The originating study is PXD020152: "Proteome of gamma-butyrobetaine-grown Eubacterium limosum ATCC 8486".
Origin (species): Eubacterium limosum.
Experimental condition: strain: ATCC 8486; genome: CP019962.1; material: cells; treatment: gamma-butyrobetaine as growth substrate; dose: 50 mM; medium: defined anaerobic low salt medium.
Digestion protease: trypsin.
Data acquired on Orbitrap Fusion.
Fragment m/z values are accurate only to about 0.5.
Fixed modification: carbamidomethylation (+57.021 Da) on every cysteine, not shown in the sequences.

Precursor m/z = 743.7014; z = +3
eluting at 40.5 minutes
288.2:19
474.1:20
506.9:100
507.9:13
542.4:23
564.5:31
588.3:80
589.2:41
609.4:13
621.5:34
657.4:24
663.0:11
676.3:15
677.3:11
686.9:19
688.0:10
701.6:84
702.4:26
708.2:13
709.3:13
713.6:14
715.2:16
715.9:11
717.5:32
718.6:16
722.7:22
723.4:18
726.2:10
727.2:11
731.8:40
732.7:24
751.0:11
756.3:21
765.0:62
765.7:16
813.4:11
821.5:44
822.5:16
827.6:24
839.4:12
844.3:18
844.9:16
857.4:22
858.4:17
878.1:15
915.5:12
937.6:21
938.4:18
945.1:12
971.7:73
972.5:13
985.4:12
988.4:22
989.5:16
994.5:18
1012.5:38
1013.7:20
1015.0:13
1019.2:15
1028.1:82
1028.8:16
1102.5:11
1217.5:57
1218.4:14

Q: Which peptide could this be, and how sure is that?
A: EILGEDSLMNDPDVLNWIR, 99%

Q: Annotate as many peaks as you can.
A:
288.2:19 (y2)
474.1:20 (y3)
506.9:100 (y8^2)
507.9:13 (n/a)
542.4:23 (b5)
564.5:31 (y9^2)
588.3:80 (y4)
589.2:41 (y4 13C)
609.4:13 (b11^2)
621.5:34 (y10^2)
657.4:24 (n/a)
663.0:11 (n/a)
676.3:15 (n/a)
677.3:11 (n/a)
686.9:19 (y11^2)
688.0:10 (n/a)
701.6:84 (y5)
702.4:26 (y5 13C)
708.2:13 (n/a)
709.3:13 (n/a)
713.6:14 (n/a)
715.2:16 (b13^2)
715.9:11 (n/a)
717.5:32 (n/a)
718.6:16 (n/a)
722.7:22 (n/a)
723.4:18 (n/a)
726.2:10 (b7-18)
727.2:11 (n/a)
731.8:40 (n/a)
732.7:24 (n/a)
751.0:11 (n/a)
756.3:21 (n/a)
765.0:62 (b14^2)
765.7:16 (n/a)
813.4:11 (n/a)
821.5:44 (b15^2)
822.5:16 (n/a)
827.6:24 (n/a)
839.4:12 (b8-18)
844.3:18 (y14^2)
844.9:16 (n/a)
857.4:22 (b8)
858.4:17 (n/a)
878.1:15 (n/a)
915.5:12 (y7)
937.6:21 (y16^2)
938.4:18 (n/a)
945.1:12 (n/a)
971.7:73 (b17^2)
972.5:13 (n/a)
985.4:12 (n/a)
988.4:22 (b9)
989.5:16 (b9 13C)
994.5:18 (n/a)
1012.5:38 (y8)
1013.7:20 (y8 13C)
1015.0:13 (n/a)
1019.2:15 (b18-18^2)
1028.1:82 (b18^2)
1028.8:16 (n/a)
1102.5:11 (b10)
1217.5:57 (b11)
1218.4:14 (b11 13C)

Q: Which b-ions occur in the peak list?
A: b5, b8, b9, b10, b11, b13, b14, b15, b17 and b18.